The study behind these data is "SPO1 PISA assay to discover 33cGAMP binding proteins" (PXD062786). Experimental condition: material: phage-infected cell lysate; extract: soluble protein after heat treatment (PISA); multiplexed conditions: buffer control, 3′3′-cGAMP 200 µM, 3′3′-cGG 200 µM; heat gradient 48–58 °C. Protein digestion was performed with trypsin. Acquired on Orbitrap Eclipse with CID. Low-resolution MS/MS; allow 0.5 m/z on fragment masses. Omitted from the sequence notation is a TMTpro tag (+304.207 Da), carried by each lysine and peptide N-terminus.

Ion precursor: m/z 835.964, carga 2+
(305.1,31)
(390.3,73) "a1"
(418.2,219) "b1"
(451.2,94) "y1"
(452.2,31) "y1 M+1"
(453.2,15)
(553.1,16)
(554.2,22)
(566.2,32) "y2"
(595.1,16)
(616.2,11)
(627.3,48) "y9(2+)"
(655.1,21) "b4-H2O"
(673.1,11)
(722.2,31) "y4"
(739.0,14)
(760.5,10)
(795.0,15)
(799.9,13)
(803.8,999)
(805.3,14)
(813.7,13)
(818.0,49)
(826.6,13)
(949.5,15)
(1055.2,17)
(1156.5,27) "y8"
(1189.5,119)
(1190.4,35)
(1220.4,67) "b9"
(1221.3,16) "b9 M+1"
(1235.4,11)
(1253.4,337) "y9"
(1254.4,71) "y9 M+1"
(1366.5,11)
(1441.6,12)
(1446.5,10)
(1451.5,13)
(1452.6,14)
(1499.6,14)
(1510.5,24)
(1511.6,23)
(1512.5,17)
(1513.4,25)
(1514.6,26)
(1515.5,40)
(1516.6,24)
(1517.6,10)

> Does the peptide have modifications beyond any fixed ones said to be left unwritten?
Yes, it carries oxidation on M5.

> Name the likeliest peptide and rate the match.
IPTGM[Oxidation]EGVDK, probability 0.99

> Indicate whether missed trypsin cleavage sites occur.
None were missed.

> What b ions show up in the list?
b1 and b9.